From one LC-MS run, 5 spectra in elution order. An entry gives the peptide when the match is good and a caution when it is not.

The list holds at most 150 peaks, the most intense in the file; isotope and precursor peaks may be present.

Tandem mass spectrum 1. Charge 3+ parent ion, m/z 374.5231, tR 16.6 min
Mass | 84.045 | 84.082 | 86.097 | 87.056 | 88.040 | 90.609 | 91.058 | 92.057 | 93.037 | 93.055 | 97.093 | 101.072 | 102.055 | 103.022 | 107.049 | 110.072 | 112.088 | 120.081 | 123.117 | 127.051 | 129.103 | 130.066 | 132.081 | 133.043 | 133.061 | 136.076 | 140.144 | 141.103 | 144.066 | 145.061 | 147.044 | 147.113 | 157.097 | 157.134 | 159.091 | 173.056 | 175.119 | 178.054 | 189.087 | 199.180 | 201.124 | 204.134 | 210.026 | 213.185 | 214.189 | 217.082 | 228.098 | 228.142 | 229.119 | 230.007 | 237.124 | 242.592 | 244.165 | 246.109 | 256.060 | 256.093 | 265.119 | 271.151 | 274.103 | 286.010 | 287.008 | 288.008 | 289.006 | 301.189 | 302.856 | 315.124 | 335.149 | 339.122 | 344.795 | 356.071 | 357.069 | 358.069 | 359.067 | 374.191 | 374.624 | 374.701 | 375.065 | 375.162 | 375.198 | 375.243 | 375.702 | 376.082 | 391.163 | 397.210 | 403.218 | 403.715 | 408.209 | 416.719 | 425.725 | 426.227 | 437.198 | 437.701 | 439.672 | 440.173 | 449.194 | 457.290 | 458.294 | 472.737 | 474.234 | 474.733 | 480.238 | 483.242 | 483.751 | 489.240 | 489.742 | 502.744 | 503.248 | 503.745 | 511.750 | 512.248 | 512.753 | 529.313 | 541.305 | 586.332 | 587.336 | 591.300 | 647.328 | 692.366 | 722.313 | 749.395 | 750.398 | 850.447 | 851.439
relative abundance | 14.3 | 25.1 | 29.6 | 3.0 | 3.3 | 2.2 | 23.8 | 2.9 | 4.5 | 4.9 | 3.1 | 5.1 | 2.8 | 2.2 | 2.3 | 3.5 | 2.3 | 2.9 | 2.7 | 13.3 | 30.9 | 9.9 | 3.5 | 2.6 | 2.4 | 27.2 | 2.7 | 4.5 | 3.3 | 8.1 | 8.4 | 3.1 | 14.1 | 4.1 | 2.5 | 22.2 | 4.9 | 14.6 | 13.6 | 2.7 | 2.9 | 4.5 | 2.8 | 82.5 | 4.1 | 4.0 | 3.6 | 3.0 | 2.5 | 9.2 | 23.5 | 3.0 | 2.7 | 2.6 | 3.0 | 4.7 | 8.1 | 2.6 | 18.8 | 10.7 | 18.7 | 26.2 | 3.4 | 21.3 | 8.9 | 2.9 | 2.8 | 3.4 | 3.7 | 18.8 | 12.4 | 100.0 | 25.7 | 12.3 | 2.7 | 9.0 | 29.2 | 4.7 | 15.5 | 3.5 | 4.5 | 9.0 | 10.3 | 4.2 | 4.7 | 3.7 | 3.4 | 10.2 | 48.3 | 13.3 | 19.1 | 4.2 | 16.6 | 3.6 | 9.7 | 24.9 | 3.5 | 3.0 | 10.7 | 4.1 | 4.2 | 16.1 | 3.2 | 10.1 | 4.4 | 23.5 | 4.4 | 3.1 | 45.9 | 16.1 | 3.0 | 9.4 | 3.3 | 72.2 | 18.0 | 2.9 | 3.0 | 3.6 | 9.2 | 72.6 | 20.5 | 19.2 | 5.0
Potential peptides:
* VGDTYERPK(+57.02) - 0.55
Labelled peaks:
m/z 749.395: y5
m/z 586.332: y4
m/z 425.725: y6^2
m/z 511.750: y8^2
m/z 129.103: a2
m/z 136.076: imm. Y
m/z 457.290: y3
m/z 502.744: y8-H2O^2
m/z 301.189: y2
m/z 750.398: y5+i
m/z 850.447: y6
m/z 274.103: GDT internal
m/z 587.336: y4+i
m/z 483.242: y7^2
m/z 512.248: y8^2+i
m/z 84.045: imm. E-H2O
m/z 157.097: b2
m/z 426.227: y6^2+i
m/z 474.234: y7-H2O^2
m/z 416.719: y6-H2O^2
m/z 256.093: GDT-H2O internal
m/z 204.134: y1
m/z 503.248: y8-H2O^2+i
m/z 474.733: y7-H2O^2+i
m/z 458.294: y3+i
m/z 88.040: imm. D
m/z 503.745: y8-H2O^2+2i
m/z 512.753: y8^2+2i
m/z 102.055: imm. E
m/z 112.088: imm. R-NH3

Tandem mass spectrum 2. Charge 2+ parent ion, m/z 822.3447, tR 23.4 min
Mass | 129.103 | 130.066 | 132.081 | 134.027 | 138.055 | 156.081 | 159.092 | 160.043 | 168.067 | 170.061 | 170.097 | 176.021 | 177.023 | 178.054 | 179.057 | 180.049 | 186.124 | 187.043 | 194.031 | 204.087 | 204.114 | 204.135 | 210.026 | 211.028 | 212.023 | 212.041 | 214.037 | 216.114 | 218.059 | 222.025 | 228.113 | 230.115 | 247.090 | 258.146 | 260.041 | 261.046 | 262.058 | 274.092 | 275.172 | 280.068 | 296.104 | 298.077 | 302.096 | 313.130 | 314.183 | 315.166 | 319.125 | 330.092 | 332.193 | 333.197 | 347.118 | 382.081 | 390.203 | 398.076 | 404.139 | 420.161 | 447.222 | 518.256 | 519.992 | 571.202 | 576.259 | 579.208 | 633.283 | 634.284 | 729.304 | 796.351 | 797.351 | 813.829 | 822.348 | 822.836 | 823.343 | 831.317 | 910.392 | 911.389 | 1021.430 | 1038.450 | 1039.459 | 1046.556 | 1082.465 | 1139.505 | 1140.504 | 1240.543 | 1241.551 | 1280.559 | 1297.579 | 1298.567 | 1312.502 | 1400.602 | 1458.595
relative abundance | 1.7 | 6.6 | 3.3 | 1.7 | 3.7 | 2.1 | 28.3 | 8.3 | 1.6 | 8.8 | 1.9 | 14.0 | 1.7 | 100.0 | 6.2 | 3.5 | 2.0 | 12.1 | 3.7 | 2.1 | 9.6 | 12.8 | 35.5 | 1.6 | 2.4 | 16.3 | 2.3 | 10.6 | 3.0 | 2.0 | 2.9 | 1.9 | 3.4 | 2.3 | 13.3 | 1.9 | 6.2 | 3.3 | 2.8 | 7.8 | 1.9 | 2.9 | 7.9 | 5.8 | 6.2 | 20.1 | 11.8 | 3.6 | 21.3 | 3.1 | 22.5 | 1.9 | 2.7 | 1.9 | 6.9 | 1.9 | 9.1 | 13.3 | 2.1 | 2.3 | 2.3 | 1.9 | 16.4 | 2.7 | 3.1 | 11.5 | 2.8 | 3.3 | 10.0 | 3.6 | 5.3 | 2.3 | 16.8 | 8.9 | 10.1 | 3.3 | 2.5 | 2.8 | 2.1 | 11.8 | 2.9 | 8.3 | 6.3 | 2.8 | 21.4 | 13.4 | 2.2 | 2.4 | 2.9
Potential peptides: none found

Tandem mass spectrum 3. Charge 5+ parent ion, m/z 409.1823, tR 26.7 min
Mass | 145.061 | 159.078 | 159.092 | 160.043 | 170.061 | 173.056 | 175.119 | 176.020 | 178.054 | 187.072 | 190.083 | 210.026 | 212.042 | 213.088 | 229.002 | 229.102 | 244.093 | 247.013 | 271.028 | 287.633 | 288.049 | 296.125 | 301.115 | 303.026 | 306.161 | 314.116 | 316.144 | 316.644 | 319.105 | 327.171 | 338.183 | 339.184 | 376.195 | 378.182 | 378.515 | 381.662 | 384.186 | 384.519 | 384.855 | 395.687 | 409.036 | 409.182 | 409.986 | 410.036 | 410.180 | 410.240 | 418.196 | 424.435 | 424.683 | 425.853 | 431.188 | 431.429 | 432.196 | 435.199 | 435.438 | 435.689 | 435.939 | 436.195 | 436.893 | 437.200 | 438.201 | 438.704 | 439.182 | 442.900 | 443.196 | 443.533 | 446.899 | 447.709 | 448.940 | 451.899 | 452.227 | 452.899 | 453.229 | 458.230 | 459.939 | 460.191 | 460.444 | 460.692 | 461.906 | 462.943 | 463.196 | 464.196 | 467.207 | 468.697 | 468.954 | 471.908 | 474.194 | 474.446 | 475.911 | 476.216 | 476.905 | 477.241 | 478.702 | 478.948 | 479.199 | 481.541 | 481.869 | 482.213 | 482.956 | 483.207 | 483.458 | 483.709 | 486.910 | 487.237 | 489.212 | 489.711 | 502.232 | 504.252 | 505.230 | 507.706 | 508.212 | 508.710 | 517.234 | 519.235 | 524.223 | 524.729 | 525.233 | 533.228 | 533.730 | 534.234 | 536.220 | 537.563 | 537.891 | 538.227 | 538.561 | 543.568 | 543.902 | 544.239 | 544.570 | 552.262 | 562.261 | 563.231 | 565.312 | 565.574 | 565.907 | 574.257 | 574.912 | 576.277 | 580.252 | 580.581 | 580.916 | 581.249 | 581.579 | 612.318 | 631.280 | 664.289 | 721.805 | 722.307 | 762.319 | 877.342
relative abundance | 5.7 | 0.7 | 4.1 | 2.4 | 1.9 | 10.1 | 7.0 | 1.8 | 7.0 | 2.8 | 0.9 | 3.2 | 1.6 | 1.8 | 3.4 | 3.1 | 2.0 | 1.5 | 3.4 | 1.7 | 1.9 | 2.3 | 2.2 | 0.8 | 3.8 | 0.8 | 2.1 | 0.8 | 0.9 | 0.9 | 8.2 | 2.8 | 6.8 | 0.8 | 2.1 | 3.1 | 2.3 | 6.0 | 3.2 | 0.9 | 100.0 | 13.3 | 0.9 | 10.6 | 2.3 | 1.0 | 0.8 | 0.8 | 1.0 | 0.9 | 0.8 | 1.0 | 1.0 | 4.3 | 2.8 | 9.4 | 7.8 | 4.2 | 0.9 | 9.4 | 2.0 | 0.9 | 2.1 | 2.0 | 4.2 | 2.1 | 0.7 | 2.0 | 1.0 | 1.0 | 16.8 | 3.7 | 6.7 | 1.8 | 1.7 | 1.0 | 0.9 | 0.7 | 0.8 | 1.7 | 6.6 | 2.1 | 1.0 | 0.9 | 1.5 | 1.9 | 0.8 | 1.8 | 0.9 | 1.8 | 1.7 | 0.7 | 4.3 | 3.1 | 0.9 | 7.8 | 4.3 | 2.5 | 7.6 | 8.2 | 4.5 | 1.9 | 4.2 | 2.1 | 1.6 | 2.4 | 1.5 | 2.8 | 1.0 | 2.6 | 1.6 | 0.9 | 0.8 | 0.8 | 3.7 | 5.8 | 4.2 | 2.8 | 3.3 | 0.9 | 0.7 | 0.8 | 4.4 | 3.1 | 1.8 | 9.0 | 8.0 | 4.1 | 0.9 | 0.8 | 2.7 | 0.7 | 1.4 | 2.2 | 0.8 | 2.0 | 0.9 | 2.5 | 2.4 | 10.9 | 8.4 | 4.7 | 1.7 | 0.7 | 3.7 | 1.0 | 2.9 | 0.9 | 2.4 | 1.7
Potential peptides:
* IGDQWDK(+57.02)QHDMGHMMR - 0.40
* (+57.02)-IGDQWDKQHDMGHMMR - 0.10
* IGDQWD(+57.02)KQHDMGHMMR - 0.10
* IGDQWDKQH(+57.02)DMGHMMR - 0.05
Same sequence; the site is what is uncertain.
Labelled peaks (best match):
m/z 409.182: p^5
m/z 437.200: y3
m/z 543.568: y12^3
m/z 543.902: y12^3+i
m/z 481.541: y11^3
m/z 175.119: y1
m/z 443.196: y10^3
m/z 159.092: imm. W
m/z 544.239: y12^3+2i
m/z 306.161: y2
m/z 631.280: y5
m/z 381.662: y6^2
m/z 721.805: y11^2
m/z 507.706: y8^2
m/z 762.319: y6
m/z 301.115: GDQ internal
m/z 443.533: y10^3+i
m/z 316.144: y5^2
m/z 439.182: y7^2
m/z 438.201: y3+i
m/z 574.257: y4
m/z 877.342: y7
m/z 287.633: y4^2
m/z 508.212: y8^2+i
m/z 664.289: y10^2
m/z 508.710: y8^2+2i
m/z 544.570: y12^3+3i
m/z 722.307: y11^2+i
m/z 316.644: y5^2+i
m/z 563.231: y9-NH3^2

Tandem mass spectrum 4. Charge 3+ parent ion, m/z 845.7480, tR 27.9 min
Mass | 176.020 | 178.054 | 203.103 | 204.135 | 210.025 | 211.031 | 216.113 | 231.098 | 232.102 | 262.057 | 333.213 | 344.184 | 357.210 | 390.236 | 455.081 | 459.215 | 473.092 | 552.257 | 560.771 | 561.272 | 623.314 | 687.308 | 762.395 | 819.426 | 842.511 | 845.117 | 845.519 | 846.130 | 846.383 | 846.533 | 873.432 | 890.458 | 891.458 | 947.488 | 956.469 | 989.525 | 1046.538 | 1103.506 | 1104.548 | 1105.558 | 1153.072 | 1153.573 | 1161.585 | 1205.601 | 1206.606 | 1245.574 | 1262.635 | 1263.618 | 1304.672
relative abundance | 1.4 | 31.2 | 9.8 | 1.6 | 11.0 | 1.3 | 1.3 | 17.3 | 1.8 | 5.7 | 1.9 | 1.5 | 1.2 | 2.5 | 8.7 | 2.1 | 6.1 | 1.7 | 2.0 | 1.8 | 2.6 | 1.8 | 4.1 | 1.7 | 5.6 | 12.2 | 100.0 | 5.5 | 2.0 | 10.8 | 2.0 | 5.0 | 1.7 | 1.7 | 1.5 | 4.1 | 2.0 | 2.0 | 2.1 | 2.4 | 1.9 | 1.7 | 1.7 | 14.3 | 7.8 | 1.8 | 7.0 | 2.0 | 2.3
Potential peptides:
* TEIDK(+57.02)PSQM(+15.99)QVTDVQDNSISVK - 0.55
* TEID(+57.02)KPSQM(+15.99)QVTDVQDNSISVK - 0.15
Same sequence; the site is what is uncertain.
Labelled peaks (best match):
m/z 231.098: b2
m/z 1205.601: y11
m/z 203.103: a2
m/z 1206.606: y11+i
m/z 890.458: y8
m/z 989.525: y9
m/z 762.395: y7
m/z 1105.558: y10+i
m/z 1304.672: y12
m/z 1104.548: y10
m/z 459.215: b4
m/z 1103.506: b9
m/z 873.432: y8-NH3
m/z 333.213: y3
m/z 1153.072: y20^2
m/z 232.102: b2+i
m/z 891.458: y8+i
m/z 552.257: b9^2
m/z 1153.573: y20^2+i
m/z 956.469: b8
m/z 344.184: b3

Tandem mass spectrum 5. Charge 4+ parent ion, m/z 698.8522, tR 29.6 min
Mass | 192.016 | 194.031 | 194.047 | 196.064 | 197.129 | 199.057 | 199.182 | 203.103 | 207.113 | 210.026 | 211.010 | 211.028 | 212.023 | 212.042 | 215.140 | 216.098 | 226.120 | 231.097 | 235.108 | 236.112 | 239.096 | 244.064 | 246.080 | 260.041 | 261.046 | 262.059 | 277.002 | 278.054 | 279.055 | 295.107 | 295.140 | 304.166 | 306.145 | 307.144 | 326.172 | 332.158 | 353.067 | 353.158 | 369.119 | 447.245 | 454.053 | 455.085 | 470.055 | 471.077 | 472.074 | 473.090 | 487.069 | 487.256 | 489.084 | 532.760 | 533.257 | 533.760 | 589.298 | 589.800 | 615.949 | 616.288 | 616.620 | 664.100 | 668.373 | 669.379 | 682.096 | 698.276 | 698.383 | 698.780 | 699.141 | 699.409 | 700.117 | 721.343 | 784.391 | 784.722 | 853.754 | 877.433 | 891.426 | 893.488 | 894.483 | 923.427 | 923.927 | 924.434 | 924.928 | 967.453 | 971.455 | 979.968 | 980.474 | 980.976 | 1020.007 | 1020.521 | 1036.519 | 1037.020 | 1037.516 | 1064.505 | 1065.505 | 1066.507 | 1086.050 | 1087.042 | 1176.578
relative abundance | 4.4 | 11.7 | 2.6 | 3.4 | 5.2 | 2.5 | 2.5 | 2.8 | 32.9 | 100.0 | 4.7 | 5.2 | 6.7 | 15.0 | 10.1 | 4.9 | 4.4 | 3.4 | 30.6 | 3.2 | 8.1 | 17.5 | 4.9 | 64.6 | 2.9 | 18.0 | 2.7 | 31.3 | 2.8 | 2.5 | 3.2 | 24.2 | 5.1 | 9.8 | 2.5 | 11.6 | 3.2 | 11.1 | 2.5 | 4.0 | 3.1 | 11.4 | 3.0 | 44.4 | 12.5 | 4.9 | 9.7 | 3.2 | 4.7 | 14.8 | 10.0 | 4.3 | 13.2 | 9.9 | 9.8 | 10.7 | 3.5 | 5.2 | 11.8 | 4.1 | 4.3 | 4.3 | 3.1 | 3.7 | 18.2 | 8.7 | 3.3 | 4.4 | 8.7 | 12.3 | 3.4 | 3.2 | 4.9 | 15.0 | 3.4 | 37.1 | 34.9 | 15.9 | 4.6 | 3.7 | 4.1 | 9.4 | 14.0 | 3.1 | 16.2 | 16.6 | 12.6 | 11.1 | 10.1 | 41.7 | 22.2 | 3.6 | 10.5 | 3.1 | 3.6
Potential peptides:
* YAATSQVLLPSKDVM(+15.99)QGTDEHVVC(+57.02)K - 0.35
Labelled peaks:
m/z 923.427: y16^2
m/z 923.927: y16^2+i
m/z 207.113: a2
m/z 235.108: b2
m/z 924.434: y16^2+2i
m/z 980.474: y17^2+i
m/z 1036.519: y18^2
m/z 1037.020: y18^2+i
m/z 616.288: y16^3+i
m/z 1086.050: y19^2
m/z 1037.516: y18^2+2i
m/z 615.949: y16^3
m/z 307.144: y2
m/z 979.968: y17^2
m/z 306.145: b3
m/z 891.426: y16-CH4SO^2
m/z 924.928: y16^2+3i
m/z 721.343: b7
m/z 971.455: y17-NH3^2
m/z 616.620: y16^3+2i
m/z 236.112: b2+i
m/z 980.976: y17^2+2i

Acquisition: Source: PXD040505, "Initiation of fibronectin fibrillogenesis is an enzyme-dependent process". The sample derives from Homo sapiens. The study asks whether fibronectin fibril formation starts with an enzyme-dependent step before force transmission, namely fibronectin oxidation by lysyl oxidase family members. Mass spectrometry was used to detect oxidation of lysine residues on fibronectin. Enzyme: trypsin. For these spectra the fragmentation method was HCD.